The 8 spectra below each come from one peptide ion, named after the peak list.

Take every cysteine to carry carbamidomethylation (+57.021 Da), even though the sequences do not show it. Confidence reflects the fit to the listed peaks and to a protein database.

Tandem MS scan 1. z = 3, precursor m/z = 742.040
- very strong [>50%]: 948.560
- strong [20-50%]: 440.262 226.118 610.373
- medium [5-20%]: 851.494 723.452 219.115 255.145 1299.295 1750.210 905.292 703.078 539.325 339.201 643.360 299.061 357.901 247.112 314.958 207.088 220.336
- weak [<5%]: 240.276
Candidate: M[Oxidation]VAADNQDTSNLPQLAVPAPR 90%
Mods: oxidation on M1
Taxon: Homo sapiens
Identified fragments: 219.115 is a(2), 226.118 is internal PQ, 247.112 is b(2), 255.145 is y(2)-NH3, 339.201 is internal LPQ, 440.262 is y(4), 539.325 is y(5), 610.373 is y(6), 723.452 is y(7), 851.494 is y(8), 948.560 is y(9)

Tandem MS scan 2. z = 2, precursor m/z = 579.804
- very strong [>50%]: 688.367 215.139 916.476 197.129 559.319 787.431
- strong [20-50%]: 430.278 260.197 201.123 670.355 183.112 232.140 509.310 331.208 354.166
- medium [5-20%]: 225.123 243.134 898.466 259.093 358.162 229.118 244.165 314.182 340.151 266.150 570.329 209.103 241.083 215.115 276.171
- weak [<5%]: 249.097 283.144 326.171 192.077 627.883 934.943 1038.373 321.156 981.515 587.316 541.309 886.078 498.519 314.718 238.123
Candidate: EIEVEEVVGR 99%
Mods: none
Taxon: Homo sapiens
Identified fragments: 201.123 is internal EV-CO, 215.115 is y(2)-NH3, 215.139 is a(2), 225.123 is b(2)-H2O, 229.118 is internal EV, 232.140 is y(2), 241.083 is internal EE-H2O, 243.134 is b(2), 259.093 is internal EE, 314.182 is y(3)-NH3, 331.208 is y(3), 340.151 is internal EVE-H2O, 354.166 is b(3)-H2O, 358.162 is internal EVE, 430.278 is y(4), 541.309 is y(5)-H2O, 559.319 is y(5), 670.355 is y(6)-H2O, 688.367 is y(6), 787.431 is y(7), 898.466 is y(8)-H2O, 916.476 is y(8)

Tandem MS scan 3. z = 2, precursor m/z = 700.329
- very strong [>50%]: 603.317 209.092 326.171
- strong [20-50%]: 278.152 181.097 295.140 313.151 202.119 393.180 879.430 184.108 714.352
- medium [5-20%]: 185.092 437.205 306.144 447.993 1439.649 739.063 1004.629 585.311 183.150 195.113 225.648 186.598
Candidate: [Gln->pyro-Glu]-QPPSQFEPLDMK 99%
Mods: cyclisation to pyroglutamate on the N-terminus
Taxon: Homo sapiens
Identified fragments: 181.097 is a(2), 185.092 is internal PS, 195.113 is internal PP, 209.092 is b(2), 278.152 is y(2), 295.140 is internal PSQ-H2O, 306.144 is b(3), 313.151 is internal PSQ, 326.171 is internal PLD, 393.180 is b(4), 585.311 is y(5)-H2O, 603.317 is y(5), 714.352 is y(6)-H2O, 879.430 is y(7)

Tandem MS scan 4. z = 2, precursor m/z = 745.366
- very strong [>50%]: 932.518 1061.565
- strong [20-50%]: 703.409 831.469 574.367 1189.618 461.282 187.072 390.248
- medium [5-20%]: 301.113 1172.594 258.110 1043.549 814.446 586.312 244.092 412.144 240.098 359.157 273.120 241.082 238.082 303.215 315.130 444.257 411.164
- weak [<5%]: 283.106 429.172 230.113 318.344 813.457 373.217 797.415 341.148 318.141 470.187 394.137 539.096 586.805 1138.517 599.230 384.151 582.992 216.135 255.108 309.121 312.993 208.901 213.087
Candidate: GGGEQETQELASKR 99%
Mods: none
Taxon: Homo sapiens
Identified fragments: 187.072 is internal GE, 216.135 is internal SK, 230.113 is internal TQ, 240.098 is internal EQ-H2O, 244.092 is internal GGE, 258.110 is internal EQ, 273.120 is a(4), 283.106 is b(4)-H2O, 301.113 is b(4), 303.215 is y(2), 315.130 is internal GEQ, 341.148 is internal QET-H2O, 359.157 is internal QET, 373.217 is y(3)-NH3, 390.248 is y(3), 411.164 is b(5)-H2O, 412.144 is b(5)-NH3, 429.172 is b(5), 444.257 is y(4)-NH3, 461.282 is y(4), 574.367 is y(5), 586.312 is y(10)-H2O²⁺, 586.805 is y(10)-NH3²⁺, 703.409 is y(6), 813.457 is y(7)-H2O, 814.446 is y(7)-NH3, 831.469 is y(7), 932.518 is y(8), 1043.549 is y(9)-H2O, 1061.565 is y(9), 1172.594 is y(10)-NH3, 1189.618 is y(10)

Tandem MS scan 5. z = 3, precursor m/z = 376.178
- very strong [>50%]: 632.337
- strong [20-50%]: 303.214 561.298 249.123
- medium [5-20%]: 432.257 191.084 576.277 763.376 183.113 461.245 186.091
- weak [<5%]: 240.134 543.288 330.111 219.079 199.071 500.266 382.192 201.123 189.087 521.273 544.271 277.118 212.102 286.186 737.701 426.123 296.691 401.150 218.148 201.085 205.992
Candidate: FESMAEEKR 99%
Mods: none
Taxon: Homo sapiens
Identified fragments: 191.084 is internal SM-CO, 201.085 is internal AE, 219.079 is internal SM, 249.123 is a(2), 277.118 is b(2), 286.186 is y(2)-NH3, 303.214 is y(2), 382.192 is y(6)²⁺, 432.257 is y(3), 543.288 is y(4)-H2O, 544.271 is y(4)-NH3, 561.298 is y(4), 632.337 is y(5), 763.376 is y(6)

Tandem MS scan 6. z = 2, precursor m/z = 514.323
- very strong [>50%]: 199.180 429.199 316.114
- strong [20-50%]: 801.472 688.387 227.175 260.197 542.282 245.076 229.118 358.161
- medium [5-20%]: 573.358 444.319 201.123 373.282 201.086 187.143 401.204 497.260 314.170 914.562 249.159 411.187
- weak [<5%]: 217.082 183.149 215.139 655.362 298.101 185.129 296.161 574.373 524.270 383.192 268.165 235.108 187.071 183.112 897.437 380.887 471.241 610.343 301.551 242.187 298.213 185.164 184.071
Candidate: LLIDEAILK 99%
Mods: none
Taxon: Homo sapiens
Identified fragments: 185.129 is internal AI, 199.180 is a(2), 201.086 is internal EA, 201.123 is internal ID-CO, 217.082 is internal DE-CO, 227.175 is b(2), 229.118 is internal ID, 242.187 is y(2)-H2O, 245.076 is internal DE, 260.197 is y(2), 296.161 is internal EAI-H2O, 298.101 is internal DEA-H2O, 298.213 is internal AIL, 314.170 is internal EAI, 316.114 is internal DEA, 358.161 is internal IDE, 373.282 is y(3), 429.199 is internal IDEA, 444.319 is y(4), 471.241 is internal LIDE, 573.358 is y(5), 655.362 is b(6), 688.387 is y(6), 801.472 is y(7), 914.562 is y(8)

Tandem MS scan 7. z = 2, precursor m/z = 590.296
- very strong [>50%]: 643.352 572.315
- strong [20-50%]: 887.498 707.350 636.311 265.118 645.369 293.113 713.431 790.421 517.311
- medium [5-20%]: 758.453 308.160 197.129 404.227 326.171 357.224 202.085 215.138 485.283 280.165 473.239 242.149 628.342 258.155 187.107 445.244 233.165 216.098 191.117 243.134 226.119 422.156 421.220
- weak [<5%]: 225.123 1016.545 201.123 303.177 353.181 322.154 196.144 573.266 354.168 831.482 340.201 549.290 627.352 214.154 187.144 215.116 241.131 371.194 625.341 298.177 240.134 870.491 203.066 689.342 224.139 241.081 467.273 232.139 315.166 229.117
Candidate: [Gln->pyro-Glu]-QTLFASQVM[Oxidation]R 99%
Mods: cyclisation to pyroglutamate on the N-terminus and oxidation on M9
Taxon: Homo sapiens
Identified fragments: 258.155 is y(2)-CH4SO, 298.177 is a(3), 308.160 is b(3)-H2O, 322.154 is y(2), 326.171 is b(3), 357.224 is y(3)-CH4SO, 421.220 is y(3), 445.244 is a(4), 473.239 is b(4), 485.283 is y(4)-CH4SO, 572.315 is y(5)-CH4SO, 636.311 is y(5), 643.352 is y(6)-CH4SO, 689.342 is y(6)-H2O, 707.350 is y(6), 790.421 is y(7)-CH4SO

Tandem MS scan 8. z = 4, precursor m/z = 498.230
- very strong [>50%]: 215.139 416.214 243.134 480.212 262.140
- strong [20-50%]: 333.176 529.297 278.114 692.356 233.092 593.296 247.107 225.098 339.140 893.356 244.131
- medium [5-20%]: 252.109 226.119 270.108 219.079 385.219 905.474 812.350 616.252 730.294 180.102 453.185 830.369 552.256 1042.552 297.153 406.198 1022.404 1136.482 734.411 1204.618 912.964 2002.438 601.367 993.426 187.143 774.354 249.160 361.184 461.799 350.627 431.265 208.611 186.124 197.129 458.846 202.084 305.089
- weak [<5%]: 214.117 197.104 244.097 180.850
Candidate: LEYNYNSHNVYIM[Oxidation]ADK 90%
Mods: oxidation on M13
Taxon: Aequorea victoria
Identified fragments: 186.124 is internal NV-CO, 197.104 is internal SH-CO, 202.084 is internal NS, 214.117 is internal NV, 215.139 is a(2), 219.079 is internal M[Oxidation]A, 225.098 is internal SH, 243.134 is b(2), 244.131 is y(2)-H2O, 252.109 is internal HN, 262.140 is y(2), 278.114 is internal YN, 297.153 is y(5)²⁺, 333.176 is y(3), 339.140 is internal NSH, 406.198 is b(3), 416.214 is y(4)-CH4SO, 453.185 is internal NSHN, 480.212 is y(4), 529.297 is y(5)-CH4SO, 593.296 is y(5), 692.356 is y(6)-CH4SO, 905.474 is y(8)-CH4SO

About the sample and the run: The analysed material came from Homo sapiens. Proteolysis: trypsin. Instrument | Q Exactive. Fragment m/z values are singly charged equivalents where a charge could be assigned, and as recorded otherwise.